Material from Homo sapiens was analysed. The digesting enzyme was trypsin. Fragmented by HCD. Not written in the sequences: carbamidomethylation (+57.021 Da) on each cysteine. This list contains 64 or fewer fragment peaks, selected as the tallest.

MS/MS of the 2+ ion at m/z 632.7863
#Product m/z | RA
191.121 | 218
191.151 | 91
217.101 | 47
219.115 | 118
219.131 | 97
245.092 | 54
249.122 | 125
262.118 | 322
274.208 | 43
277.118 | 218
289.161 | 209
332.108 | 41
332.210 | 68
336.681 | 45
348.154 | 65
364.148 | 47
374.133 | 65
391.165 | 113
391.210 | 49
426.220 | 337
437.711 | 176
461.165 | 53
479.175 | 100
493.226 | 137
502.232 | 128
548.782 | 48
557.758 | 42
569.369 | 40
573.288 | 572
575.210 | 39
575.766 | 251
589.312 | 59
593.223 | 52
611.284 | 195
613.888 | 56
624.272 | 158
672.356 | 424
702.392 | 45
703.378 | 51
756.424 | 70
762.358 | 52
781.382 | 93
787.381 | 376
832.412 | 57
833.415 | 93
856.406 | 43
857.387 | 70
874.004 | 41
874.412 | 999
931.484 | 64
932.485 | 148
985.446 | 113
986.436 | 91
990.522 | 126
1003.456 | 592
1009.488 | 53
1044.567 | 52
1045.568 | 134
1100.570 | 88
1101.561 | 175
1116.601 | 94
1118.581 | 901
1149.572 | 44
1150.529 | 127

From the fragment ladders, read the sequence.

In neutral form, the 2+ precursor at m/z 632.7863 has a mass of 1263.558 Da.

y ions read from the C-terminal end; the starting point is water plus a proton (19.018):
y2 289.161: +270.143 = a gap that could be N + R
y3 426.220: +137.059 = H
y4 573.288: +147.068 = F
y5 672.356: +99.068 = V
y6 787.381: +115.025 = D
y7 874.412: +87.031 = S
y8 1003.456: +129.044 = E
y9 1150.529: +147.073 = F
MH+ exceeds the last y ion by 114.04, corresponding to tentatively N, or G + G

b ions read from the N-terminal end; the starting point is a proton (1.007):
b2 262.118: +261.111 = a gap that could be F + N
b? 593.223: +331.105 = a gap of unknown composition

These singly charged ions give only part of the sequence: (114.04 Da)FESDVFH(270.143 Da).

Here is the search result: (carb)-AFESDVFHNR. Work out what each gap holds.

114.04 Da is (carb)-A, whose residues add up to 114.043.
270.143 Da is NR, whose residues add up to 270.144.
Whole peptide: calculated 1263.563 Da, measured 1263.558.

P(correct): 0.99
Annotated peaks:
- FE-CO internal, 249.122
- b2, 262.118
- FE internal, 277.118
- y2, 289.161
- ESD internal, 332.108
- y5++, 336.681
- FES internal, 364.148
- y3, 426.220
- y7++, 437.711
- FESD internal, 479.175
- y8-H2O++, 493.226
- y8++, 502.232
- y4, 573.288
- b5-H2O, 575.210
- y9++, 575.766
- b5, 593.223
- prec-NH3++, 624.272
- y5, 672.356
- y6, 787.381
- y7-H2O, 856.406
- y7-NH3, 857.387
- y7, 874.412
- y8-H2O, 985.446
- y8-NH3, 986.436
- y8, 1003.456
- y9, 1150.529